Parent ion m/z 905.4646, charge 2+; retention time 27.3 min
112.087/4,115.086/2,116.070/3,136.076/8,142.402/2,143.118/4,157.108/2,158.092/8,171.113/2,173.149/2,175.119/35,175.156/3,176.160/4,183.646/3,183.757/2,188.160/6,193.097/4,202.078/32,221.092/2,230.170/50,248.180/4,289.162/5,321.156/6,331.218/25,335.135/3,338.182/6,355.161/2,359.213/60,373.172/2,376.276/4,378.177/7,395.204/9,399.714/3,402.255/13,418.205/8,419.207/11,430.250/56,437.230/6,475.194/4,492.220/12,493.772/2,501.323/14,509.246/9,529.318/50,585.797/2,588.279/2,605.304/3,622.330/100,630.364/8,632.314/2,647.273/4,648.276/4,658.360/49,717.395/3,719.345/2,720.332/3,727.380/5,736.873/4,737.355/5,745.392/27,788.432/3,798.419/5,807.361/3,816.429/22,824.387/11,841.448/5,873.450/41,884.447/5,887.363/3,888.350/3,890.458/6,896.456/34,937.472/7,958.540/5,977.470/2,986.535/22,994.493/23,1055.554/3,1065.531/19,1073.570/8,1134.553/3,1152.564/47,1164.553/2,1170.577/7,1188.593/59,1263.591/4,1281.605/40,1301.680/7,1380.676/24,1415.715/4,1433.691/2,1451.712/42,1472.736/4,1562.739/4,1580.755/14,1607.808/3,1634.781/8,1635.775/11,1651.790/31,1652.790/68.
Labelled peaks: imm. R-NH3 at 112.087, imm. Y at 136.076, internal AV-CO at 143.118, y1-H2O at 157.108, y1-NH3 at 158.092, internal AV at 171.113, y1 at 175.119, internal GY-CO at 193.097, internal GY at 221.092, tag ion at 230.170, y2-NH3 at 321.156, a1 at 331.218, internal NGY at 335.135, y2 at 338.182, b1 at 359.213, internal GISD at 373.172, y3-NH3 at 378.177, y3 at 395.204, a2 at 402.255, b2 at 430.250, y4-NH3 at 492.220, a3 at 501.323, y4 at 509.246, b3 at 529.318, y5-NH3 at 605.304, y5 at 622.330, a4 at 630.364, b4 at 658.360, a5 at 717.395, y6-H2O at 719.345, y6-NH3 at 720.332, b5-H2O at 727.380, y6 at 737.355, b5 at 745.392, a6 at 788.432, b6-H2O at 798.419, y7-NH3 at 807.361, b6 at 816.429, y7 at 824.387, b7 at 873.450, parent-H2O 2+ at 896.456, y8 at 937.472, a8 at 958.540, y9-NH3 at 977.470, b8 at 986.535, y9 at 994.493, b9-H2O at 1055.554, y10 at 1065.531, b9 at 1073.570, y11-H2O at 1134.553, y11 at 1152.564, b10-H2O at 1170.577, b10 at 1188.593, y12-H2O at 1263.591, y12 at 1281.605, b11 at 1301.680, y13 at 1380.676, b12 at 1415.715, y14-H2O at 1433.691, y14 at 1451.712, b13 at 1472.736
Leading candidate: [+229.1629]-EAVESAGISDINGYR
Est. probability: 99%
Formula: C74[13C]4H125N20[15N]O28
Calculated mass: 1808.9107 Da
Matched intensity: 78%
Cleavages seen: 14 of 14
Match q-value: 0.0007
From protein: Beta-ACP synthase (AOB46_09195, A0A0N0IWF9)

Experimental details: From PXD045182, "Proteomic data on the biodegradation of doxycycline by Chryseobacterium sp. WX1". In terms of species, the sample is from Chryseobacterium sp. P567. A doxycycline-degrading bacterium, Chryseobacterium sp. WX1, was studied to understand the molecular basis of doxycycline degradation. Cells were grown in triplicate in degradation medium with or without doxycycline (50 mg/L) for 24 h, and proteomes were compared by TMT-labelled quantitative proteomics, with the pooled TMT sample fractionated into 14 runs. Conditions of this sample: strain: WX1; material: cells; time: 24 h; medium: doxycycline degradation medium. Cleaved with trypsin. Acquired on Orbitrap Exploris 480 with HCD.